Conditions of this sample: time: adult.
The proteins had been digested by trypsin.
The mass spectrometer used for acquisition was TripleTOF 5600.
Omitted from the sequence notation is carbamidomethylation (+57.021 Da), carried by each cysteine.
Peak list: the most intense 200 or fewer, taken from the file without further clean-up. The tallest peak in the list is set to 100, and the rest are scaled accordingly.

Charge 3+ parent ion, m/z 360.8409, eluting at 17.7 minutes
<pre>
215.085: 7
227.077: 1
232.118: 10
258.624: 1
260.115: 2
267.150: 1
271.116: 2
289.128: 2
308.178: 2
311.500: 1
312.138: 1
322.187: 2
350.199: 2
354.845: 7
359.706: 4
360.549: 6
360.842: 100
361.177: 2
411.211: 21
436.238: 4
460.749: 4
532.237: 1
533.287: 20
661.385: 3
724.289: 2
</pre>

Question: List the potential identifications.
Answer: CVCKPNFR
Chance of being right: 0.99

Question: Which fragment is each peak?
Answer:
232.118: a2
267.150: y4²⁺
322.187: y2
354.845: precursor-H2O³⁺
360.842: precursor³⁺
361.177: precursor³⁺ iso1
411.211: y6²⁺
436.238: y3
460.749: y7²⁺
533.287: y4
661.385: y5